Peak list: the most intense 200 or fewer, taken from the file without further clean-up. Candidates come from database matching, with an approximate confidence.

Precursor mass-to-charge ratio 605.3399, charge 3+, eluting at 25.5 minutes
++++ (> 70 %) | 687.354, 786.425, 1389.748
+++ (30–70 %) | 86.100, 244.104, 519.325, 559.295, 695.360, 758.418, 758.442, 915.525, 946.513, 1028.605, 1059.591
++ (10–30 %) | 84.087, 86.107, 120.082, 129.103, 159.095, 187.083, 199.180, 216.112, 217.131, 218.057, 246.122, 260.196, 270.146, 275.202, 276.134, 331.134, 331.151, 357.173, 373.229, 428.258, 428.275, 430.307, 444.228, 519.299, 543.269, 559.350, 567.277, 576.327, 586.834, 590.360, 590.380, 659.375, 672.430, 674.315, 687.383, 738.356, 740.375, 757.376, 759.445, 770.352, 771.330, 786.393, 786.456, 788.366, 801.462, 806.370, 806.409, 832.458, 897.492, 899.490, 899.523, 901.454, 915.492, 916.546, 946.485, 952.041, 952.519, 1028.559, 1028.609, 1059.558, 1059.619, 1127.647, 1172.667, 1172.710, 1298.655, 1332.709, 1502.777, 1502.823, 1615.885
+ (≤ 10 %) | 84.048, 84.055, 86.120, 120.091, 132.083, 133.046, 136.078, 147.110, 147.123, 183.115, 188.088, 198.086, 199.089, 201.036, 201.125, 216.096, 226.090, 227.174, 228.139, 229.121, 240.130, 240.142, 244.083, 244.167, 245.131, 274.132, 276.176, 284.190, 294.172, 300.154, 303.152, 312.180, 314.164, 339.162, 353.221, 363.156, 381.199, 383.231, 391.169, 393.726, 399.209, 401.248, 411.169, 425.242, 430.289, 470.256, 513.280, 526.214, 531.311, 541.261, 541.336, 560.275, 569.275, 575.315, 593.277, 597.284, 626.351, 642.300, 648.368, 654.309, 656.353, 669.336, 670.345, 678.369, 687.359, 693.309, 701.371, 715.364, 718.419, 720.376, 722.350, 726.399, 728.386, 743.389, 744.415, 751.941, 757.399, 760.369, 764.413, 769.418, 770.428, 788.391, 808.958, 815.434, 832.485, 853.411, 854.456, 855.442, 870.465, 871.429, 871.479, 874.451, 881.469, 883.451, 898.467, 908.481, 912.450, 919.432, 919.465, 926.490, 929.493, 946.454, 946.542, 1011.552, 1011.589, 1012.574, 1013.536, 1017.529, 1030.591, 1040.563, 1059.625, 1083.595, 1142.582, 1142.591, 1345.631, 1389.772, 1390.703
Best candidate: RIGTMQVLNELEGLLK
Confidence in the match: very strong
PTMs: none; Elemental formula: C79H140N22O24S; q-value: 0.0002; Source protein: Replication restart protein PriA (priA, A0AB74KKF1); Protein's organism: Helicobacter pylori; Order not shown by the fragments: R1-G3, G13-L14
Fragment assignments:
129.103 → y1-H2O
147.110 → y1
260.196 → y2
300.154 → internal LEG
339.162 → internal LNE-H2O
357.173 → internal LNE
428.258 → b4
430.307 → y4
470.256 → internal LNEL
541.336 → y5-H2O
559.295 → b5
559.350 → y5
669.336 → b6-H2O
672.430 → y6
687.354 → b6
744.415 → y13^2+
764.413 → y14-NH3^2+
769.418 → b7-NH3
770.428 → b7-NH3 isotope
786.425 → b7
801.462 → y7
897.492 → y8-H2O
898.467 → y8-NH3
899.523 → b8
915.525 → y8
1011.552 → y9-NH3
1013.536 → b9
1028.605 → y9
1127.647 → y10
1142.591 → b10

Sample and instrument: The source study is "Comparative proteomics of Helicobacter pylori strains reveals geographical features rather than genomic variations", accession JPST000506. Experimental condition: organism: Helicobacter pylori. The proteins were cleaved with trypsin.